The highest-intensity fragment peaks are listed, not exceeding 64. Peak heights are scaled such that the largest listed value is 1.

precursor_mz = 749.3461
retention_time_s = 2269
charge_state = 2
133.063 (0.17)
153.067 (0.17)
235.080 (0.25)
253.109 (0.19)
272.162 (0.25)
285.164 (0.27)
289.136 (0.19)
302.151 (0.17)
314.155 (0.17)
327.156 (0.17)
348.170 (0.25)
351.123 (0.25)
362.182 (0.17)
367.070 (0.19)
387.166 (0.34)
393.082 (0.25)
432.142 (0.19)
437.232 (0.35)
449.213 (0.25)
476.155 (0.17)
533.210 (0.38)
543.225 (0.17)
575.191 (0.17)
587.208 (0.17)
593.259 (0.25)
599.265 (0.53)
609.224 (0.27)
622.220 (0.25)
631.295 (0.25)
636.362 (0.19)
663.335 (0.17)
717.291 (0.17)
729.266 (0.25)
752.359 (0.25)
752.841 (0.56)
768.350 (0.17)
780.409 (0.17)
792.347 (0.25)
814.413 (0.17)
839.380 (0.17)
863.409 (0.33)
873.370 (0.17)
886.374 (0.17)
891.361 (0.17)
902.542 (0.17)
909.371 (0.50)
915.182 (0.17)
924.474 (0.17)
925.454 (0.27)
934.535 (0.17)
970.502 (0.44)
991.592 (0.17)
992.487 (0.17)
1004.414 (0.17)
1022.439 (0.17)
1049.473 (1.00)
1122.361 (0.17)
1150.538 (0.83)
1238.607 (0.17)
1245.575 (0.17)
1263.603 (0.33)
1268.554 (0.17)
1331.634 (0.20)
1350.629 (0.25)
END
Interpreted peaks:
272.162 internal-LTG
449.213 b4
663.335 y6
863.409 y8
1049.473 y10
1150.538 y11
1245.575 y12-H2O
1263.603 y12
1350.629 y13
Peptide call: M[+15.9949]SLTGEAENSSDIK
Confidence: 90%
Alternatives: nothing close
PTMs: oxidation on M1
Elemental formula: C59H100N16O27S
Calculated monoisotopic mass: 1496.6665 Da
Mass error: +7.5 ppm
Matched intensity: 22%
Bonds covered: 6 of 13
Measured neutral mass: 1496.678 Da

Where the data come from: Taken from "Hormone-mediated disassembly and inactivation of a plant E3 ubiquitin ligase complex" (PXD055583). Sample from Arabidopsis thaliana. Digestion was done with trypsin. Tandem mass spectra were obtained on TripleTOF 5600.